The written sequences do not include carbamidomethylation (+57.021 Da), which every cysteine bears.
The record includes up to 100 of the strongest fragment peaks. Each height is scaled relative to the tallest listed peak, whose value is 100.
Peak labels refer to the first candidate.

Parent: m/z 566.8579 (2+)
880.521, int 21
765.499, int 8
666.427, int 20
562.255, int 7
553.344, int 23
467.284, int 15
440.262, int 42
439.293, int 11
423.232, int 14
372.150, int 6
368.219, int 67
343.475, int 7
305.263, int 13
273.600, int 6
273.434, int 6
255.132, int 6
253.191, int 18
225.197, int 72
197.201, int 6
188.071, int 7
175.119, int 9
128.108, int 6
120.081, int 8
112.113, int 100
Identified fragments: 112.113 [a1+], 225.197 [a2+], 368.219 [b3+], 440.262 [y4+], 553.344 [y5+], 880.521 [y8+], 666.427 [y6+], 253.191 [b2+], 467.284 [b4+], 423.232 [y4-NH3+], 439.293 [a4+], 175.119 [y1+], 765.499 [y7+]
Peptide candidates: {"(+26.02)-LLDVLLPPAR": "90%"}
Mass error: -0.3 ppm | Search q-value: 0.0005 | Protein: ATP-dependent protease ATPase subunit HslU (hslU, Q0KF69) | Position in protein: 132-141

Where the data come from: Species of origin: Cupriavidus necator H16. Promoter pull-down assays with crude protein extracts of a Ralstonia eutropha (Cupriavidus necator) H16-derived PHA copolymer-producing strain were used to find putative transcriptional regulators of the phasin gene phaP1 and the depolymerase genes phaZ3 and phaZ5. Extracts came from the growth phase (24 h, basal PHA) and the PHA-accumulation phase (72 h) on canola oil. Sample details: strain: Re2058/pCB113 (derived from H16); material: promoter pull-down eluate from crude protein extract; medium: mineral salts medium with canola oil and urea; treatment: promoter DNA pull-down. The digesting enzyme was trypsin. Measured on Q Exactive HF. Charge deconvolution was applied to those fragments whose charge was readable.